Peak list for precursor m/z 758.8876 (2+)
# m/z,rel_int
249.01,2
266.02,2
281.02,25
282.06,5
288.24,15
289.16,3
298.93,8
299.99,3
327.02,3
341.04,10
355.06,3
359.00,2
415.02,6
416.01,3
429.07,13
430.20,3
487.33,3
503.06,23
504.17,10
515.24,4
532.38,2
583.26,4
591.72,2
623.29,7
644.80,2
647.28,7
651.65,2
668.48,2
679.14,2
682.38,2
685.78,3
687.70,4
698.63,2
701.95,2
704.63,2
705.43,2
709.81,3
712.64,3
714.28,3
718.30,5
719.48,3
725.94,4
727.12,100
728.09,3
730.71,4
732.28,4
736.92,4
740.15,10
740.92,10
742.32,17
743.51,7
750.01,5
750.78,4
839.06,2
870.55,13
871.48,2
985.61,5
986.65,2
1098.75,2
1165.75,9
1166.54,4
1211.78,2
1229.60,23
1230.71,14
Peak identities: y2 +LR at 288.24, y6 at 742.32, y7 +K at 870.55, y9 +LD at 1098.75, b6 at 647.28, b11 at 1229.60, parent-H2O^2 at 750.01, y6 iso1 at 743.51, y7 iso1 at 871.48, b11 iso1 at 1230.71
Best match: AAEM(+15.99)LDKPIEDLR, very high
Calculated mass: 1515.7603 Da; Precursor mass error: +0.2 ppm; Matched intensity: 23%; Bond coverage: 4 of 12; Protein match: Acetate kinase (ackA, Q931P6); Residues: 190-202; Precursor neutral mass: 1515.761 Da; Order taken from the database: A1-M4, L5-D6, P8-D11, L12-R13

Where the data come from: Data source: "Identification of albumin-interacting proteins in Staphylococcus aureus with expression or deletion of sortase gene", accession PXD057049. Sample origin: Staphylococcus aureus. The proteins had been digested by trypsin. The instrument in this experiment was LTQ Orbitrap Elite; ions were fragmented by CID. Fragment masses are of low resolution, good to about 0.5 m/z.